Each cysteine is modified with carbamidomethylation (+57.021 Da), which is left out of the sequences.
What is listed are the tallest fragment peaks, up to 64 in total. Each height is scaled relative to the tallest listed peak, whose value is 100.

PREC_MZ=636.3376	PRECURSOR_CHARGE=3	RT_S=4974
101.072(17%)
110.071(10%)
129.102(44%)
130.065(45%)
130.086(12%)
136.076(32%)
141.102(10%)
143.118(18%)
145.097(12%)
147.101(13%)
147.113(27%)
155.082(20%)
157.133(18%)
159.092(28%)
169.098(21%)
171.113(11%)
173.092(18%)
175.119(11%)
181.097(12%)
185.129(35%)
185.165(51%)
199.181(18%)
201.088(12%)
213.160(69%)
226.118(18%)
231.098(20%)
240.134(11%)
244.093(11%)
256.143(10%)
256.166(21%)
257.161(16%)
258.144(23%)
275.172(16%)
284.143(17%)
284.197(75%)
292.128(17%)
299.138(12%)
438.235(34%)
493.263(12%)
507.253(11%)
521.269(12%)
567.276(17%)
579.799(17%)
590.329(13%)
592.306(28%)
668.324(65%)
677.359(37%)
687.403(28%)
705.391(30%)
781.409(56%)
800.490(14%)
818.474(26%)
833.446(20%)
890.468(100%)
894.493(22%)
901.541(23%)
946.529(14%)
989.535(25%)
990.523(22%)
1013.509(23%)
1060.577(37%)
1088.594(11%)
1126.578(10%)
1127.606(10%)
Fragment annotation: 147.113 [y1 +K], 275.172 [y2 +Q], 438.235 [y3 +Y], 567.276 [y4 +E], 284.143 [y4^2], 668.324 [y5 +T], 781.409 [y6 +L], 894.493 [y7 +L], 129.102 [b2^2 +KK], 1013.509 [b9], 507.253 [b9^2], 130.086 [y1-NH3], 257.161 [y2-H2O], 258.144 [y2-NH3], 244.093 [internal DGA], 101.072 [immonium Q], 136.076 [immonium Y], 159.092 [immonium W]
Ranked matches:
- KKEPWTDGALLTEYQK - 0.99
Modified residues: none
Formula: C87H135N21O27
Monoisotopic mass: 1905.9836 Da
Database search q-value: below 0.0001
Source protein: Uncharacterized protein (CHLRE_06g278194v5, A8J907)
Position in protein: 26-41
Species: Chlamydomonas reinhardtii
Neutral mass: 1905.991 Da
Probable second peptide in the scan: IAAAQLLATTSGR [z=2] - 175.119 [y1], 185.129 [b2], 256.166 [b3], 521.269 [y5], 592.306 [y6], 705.391 [y7], 818.474 [y8], 946.529 [y9]

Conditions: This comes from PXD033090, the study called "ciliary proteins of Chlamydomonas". Source species: Chlamydomonas reinhardtii. Sample details: strain: 21gr (CC-1690, mt+); genotype: wild type; material: cilia. Peptides were generated by digestion with trypsin. For these measurements the instrument was Q Exactive HF and fragmentation was done by HCD.